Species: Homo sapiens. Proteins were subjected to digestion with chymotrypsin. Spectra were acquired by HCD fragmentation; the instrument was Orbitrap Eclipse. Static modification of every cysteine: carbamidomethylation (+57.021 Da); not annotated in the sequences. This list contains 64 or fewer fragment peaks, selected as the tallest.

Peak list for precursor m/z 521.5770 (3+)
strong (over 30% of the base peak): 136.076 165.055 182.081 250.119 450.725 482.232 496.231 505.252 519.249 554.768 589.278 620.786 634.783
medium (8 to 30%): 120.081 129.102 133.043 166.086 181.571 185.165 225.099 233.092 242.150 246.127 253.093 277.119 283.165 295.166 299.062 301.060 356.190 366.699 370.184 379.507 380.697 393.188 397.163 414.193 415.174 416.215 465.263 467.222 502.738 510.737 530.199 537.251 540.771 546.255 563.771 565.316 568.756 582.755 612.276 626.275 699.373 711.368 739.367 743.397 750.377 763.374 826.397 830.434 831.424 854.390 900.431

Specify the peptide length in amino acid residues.
Residues: 12.

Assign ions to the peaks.
y1 (182.081), y2 (295.166), b3 (415.174), b4 (530.199), b7 (900.431), b8++ (519.249), b9++ (554.768), b10++ (634.783), b3-H2O (397.163), b8-NH3++ (510.737), b9-NH3++ (546.255), b10-NH3++ (626.275), a2 (250.119), C(cam) immonium (133.043), Y immonium (136.076)

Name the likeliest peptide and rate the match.
NYHDTRIHACLY
Probability correct: 99%

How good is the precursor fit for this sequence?
The m/z calculates to 521.5771, so the error is -0.3 ppm.

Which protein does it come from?
Septin-11 (SEPTIN11, Q9NVA2), residues 141 to 152.

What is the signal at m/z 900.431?
Ion: b7. m/z: 900.431. Corresponds to the first 7 residues (NYHDTRI), charge 1+.

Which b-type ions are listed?
b3, b4, b7, b8, b9 and b10.